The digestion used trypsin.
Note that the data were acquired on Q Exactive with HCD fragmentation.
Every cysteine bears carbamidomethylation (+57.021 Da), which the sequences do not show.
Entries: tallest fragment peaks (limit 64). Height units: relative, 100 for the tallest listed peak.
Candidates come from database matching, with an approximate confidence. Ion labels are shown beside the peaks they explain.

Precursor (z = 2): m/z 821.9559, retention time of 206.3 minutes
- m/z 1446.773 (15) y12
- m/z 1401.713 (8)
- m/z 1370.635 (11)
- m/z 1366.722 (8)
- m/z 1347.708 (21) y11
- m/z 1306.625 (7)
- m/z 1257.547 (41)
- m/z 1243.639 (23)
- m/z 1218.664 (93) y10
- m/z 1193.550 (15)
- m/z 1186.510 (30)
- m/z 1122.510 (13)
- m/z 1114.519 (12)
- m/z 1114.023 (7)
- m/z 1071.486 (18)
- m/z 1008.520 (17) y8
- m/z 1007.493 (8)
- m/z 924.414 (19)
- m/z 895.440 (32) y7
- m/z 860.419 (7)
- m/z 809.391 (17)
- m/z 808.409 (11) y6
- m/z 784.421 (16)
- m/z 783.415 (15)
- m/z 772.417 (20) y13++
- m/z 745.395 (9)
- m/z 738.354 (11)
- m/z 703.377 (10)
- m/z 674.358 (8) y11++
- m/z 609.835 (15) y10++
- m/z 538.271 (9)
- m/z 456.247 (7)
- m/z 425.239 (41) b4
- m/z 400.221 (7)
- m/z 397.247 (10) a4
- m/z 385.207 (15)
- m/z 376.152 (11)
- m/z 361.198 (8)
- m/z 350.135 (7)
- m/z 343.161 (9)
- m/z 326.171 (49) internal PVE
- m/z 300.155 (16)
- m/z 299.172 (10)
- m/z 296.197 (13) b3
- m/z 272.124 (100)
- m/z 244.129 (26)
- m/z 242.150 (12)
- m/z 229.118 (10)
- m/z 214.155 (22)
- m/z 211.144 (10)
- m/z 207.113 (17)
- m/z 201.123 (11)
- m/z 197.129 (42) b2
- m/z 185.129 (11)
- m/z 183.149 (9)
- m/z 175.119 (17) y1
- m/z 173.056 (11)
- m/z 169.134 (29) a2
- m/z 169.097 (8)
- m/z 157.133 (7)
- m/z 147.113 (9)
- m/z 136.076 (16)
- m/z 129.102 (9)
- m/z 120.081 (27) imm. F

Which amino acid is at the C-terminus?
Arginine, i.e. R.

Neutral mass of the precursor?
Computed: 1641.897 Da. Method: (m/z − 1.00728) × 2.

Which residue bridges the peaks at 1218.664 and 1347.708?
Delta = 129.044; match: glutamate (E) (residue mass 129.043).

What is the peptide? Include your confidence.
VPVEPLLSTQWFAR 0.99

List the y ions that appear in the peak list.
y1, y6, y7, y8, y10, y11, y12 and y13.

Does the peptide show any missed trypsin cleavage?
No.

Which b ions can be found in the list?
b2, b3 and b4.